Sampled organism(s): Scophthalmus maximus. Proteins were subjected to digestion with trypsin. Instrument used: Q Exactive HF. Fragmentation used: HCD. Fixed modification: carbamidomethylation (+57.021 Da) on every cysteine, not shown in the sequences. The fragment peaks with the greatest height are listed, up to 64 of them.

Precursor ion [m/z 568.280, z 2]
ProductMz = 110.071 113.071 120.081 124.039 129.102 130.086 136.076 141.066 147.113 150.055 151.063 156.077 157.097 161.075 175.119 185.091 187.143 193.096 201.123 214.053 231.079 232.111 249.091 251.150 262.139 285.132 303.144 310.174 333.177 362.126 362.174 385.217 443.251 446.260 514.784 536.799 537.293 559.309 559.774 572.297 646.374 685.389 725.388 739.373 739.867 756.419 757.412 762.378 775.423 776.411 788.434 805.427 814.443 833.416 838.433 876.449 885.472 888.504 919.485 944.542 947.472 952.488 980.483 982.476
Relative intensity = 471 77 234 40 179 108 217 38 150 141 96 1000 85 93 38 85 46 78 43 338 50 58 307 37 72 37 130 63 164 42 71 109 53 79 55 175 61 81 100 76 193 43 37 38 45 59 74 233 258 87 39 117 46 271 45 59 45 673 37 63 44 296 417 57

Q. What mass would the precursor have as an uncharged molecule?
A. Taking the proton mass 1.00728 off the m/z and then multiplying by 2 gives 1134.545 Da.

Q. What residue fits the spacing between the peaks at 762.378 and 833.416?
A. Observed 71.038, residue mass 71.037, matched to alanine (A).

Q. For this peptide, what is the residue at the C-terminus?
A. Histidine [H].

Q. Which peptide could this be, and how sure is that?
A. RIDFTEAFH
Probability: 0.95

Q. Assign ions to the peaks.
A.
  110.071 imm. H
  120.081 imm. F
  156.077 y1
  285.132 y2-H2O
  303.144 y2
  385.217 b3
  762.378 b6
  833.416 b7
  952.488 a8
  980.483 b8

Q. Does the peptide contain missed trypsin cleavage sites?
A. Yes, 1: after R1.

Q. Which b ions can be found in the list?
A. b3, b6, b7 and b8.